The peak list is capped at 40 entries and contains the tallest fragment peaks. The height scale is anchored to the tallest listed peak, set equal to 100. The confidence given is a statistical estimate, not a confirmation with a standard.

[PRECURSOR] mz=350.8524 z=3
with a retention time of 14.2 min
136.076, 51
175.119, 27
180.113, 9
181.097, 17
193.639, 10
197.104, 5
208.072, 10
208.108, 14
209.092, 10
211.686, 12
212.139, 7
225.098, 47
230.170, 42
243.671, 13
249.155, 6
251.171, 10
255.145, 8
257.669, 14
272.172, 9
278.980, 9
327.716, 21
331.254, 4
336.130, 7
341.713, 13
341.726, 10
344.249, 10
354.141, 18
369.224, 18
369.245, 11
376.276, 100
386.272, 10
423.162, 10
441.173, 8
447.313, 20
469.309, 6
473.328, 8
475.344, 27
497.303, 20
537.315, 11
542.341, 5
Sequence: SHESYAK[TMT6plex] [almost certain]
Molecular formula: C43[13C]4H72N11[15N]O15
Share of listed intensity explained: 46%
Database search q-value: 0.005
Source protein: Sarcosine dehydrogenase, mitochondrial (Sardh, Q99LB7)
Protein positions: 461-467
Protein's organism: Mus musculus
Fragment ions:
ion	m/z
imm(Y)	136.076
a2	197.104
b2	225.098
whole tag	230.170
b3-H2O	336.130
b3	354.141
y1	376.276
b4-H2O	423.162
b4	441.173
y2	447.313

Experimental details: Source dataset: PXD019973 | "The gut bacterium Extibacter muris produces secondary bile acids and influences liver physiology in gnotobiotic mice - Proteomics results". The sample comes from Mus musculus. Protein digestion was performed with trypsin. Which instrument? Q Exactive HF.